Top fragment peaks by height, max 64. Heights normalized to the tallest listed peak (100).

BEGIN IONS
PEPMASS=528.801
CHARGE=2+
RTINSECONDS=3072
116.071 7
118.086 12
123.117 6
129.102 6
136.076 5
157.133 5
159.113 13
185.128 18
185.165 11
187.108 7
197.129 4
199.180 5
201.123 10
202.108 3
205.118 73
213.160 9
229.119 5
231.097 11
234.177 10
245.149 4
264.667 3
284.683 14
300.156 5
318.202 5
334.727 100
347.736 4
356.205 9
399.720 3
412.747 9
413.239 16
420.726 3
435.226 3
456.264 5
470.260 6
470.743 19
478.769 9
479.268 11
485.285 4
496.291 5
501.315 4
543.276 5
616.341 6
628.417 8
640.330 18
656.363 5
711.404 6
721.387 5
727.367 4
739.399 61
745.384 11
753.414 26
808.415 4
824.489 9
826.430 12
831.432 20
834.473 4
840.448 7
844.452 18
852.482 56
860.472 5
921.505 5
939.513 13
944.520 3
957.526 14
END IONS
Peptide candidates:
* VPKEEGVISV (99%)
PTMs: none
Elemental formula: C47H81N11O16
Monoisotopic mass: 1055.5863 Da
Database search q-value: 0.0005
Taxon: Homo sapiens
Neutral mass: 1055.587 Da
Annotated peaks:
118.086	y1
205.118	y2
318.202	y3
860.472	y8
957.526	y9
479.268	y9 2+
197.129	b2
640.330	b6
739.399	b7
852.482	b8
939.513	b9
470.260	b9 2+
187.108	y2-H2O
721.387	b7-H2O
834.473	b8-H2O
921.505	b9-H2O
711.404	a7
824.489	a8

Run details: This sample is of Homo sapiens origin. Sample conditions: extract: HLA-I bound peptides (immunoprecipitation). The peptides were analyzed without enzymatic digestion. MS instrument: Orbitrap Fusion Lumos | fragmentation: HCD.